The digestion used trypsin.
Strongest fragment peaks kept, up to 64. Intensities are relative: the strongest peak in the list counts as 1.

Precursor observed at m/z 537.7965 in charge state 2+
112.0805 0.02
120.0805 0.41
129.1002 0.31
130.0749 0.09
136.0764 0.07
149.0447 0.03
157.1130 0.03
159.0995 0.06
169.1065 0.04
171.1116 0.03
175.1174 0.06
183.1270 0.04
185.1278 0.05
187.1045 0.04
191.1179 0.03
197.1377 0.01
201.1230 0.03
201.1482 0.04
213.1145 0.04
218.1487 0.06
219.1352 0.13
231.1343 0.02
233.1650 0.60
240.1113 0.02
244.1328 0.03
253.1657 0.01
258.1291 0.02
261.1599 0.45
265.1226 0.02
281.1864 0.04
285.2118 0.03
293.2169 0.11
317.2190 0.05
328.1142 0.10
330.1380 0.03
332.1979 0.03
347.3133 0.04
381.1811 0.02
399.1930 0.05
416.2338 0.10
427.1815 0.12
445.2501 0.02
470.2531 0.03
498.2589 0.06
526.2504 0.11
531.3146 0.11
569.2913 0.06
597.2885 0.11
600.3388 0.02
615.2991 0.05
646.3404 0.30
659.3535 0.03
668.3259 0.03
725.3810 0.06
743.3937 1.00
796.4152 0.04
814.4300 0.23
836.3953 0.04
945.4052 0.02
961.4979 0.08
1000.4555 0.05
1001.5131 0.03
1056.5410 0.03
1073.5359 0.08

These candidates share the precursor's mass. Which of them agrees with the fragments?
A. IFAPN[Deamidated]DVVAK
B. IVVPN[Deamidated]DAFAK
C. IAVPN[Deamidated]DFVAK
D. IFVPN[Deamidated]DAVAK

Answer: A
Matched b and y ions stand at 9 for A, 2 for B, 4 for C and 5 for D.

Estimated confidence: very strong, 99%
Peak annotations:
743.3937 → y7
233.1650 → a2
261.1599 → b2
120.0805 → imm F
646.3404 → y6
814.4300 → y8
427.1815 → internal PN[Deamidated]DV
597.2885 → internal PN[Deamidated]DVVA
526.2504 → internal PN[Deamidated]DVV
531.3146 → y5
328.1142 → internal PN[Deamidated]D
961.4979 → y9
218.1487 → y2
725.3810 → y7-H2O
317.2190 → y3
796.4152 → y8-H2O
332.1979 → b3
171.1116 → internal VA
201.1230 → y2-NH3